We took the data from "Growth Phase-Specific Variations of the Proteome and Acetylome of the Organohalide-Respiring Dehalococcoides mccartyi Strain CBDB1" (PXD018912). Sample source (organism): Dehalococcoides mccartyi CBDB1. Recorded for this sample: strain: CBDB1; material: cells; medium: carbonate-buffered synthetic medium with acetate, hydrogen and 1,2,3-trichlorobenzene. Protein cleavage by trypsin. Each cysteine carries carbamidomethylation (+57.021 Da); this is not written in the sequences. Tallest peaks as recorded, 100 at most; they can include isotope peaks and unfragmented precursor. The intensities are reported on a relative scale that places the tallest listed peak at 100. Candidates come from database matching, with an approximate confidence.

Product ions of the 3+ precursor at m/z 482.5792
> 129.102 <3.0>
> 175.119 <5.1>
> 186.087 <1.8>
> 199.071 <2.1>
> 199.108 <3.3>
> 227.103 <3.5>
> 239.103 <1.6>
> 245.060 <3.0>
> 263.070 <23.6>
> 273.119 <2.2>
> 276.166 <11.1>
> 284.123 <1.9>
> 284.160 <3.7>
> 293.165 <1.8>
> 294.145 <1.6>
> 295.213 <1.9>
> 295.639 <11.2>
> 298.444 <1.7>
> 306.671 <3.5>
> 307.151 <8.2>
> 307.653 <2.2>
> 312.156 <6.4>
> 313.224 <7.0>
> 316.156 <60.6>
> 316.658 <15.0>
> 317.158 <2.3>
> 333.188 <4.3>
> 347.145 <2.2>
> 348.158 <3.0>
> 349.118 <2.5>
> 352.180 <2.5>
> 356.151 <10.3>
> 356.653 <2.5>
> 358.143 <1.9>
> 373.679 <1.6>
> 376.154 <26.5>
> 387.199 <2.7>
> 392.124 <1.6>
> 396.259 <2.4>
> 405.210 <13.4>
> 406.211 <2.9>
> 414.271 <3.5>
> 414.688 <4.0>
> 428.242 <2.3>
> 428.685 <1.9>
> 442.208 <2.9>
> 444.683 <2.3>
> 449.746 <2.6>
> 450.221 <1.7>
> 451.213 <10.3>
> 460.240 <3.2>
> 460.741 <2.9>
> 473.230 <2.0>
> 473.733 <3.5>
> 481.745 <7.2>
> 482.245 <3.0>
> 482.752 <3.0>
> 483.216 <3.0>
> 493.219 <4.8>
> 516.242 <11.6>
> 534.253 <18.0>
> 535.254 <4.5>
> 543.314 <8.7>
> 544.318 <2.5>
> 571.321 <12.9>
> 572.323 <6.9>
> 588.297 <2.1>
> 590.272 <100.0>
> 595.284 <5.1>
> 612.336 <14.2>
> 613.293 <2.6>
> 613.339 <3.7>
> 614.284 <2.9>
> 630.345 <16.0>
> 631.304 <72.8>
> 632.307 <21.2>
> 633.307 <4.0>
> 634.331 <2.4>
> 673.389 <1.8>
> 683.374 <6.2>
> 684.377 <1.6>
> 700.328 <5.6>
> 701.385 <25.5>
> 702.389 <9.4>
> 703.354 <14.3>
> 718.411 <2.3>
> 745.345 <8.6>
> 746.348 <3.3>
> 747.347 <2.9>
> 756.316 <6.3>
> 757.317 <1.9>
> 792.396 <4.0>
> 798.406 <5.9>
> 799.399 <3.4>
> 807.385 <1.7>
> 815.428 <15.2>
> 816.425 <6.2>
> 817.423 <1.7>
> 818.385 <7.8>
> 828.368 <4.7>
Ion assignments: 175.12 [y1] | 186.09 [internal AN] | 199.11 [internal PE-28] | 227.10 [internal PE] | 273.12 [internal SAN] | 276.17 [y2] | 295.21 [b3-18] | 306.67 [b6-18(2+)] | 307.15 [y5-18(2+)] | 307.65 [y5-18(2+) isotope] | 313.22 [b3] | 316.16 [y5(2+)] | 316.66 [y5(2+) isotope] | 317.16 [y5(2+) 2nd isotope] | 387.20 [y3-18] | 396.26 [b4-18] | 405.21 [y3] | 406.21 [y3 isotope] | 414.27 [b4] | 516.24 [y4-18] | 534.25 [y4] | 535.25 [y4 isotope] | 543.31 [b5] | 544.32 [b5 isotope] | 612.34 [b6-18] | 613.29 [y5-18] | 613.34 [b6-18 isotope] | 614.28 [y5-17] | 630.35 [b6] | 631.30 [y5] | 632.31 [y5 isotope] | 633.31 [y5 2nd isotope] | 673.39 [a7] | 683.37 [b7-18] | 684.38 [b7-18 isotope] | 701.39 [b7] | 702.39 [b7 isotope] | 745.35 [y6] | 746.35 [y6 isotope] | 747.35 [y6 2nd isotope] | 798.41 [b8-17] | 815.43 [b8] | 816.43 [b8 isotope] | 817.42 [b8 2nd isotope]
Peptide candidates:
* KAITESANPEETR 0.99
Calculated monoisotopic mass: 1444.7158 Da | Share of listed intensity explained: 54% | Bond coverage: 10 of 12 | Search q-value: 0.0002 | Source protein: Acyl CoA biotin-dependant carboxyltransferase (cbdbA404, A0A916KLX7) | Protein positions: 444-456 | Precursor neutral mass: 1444.716 Da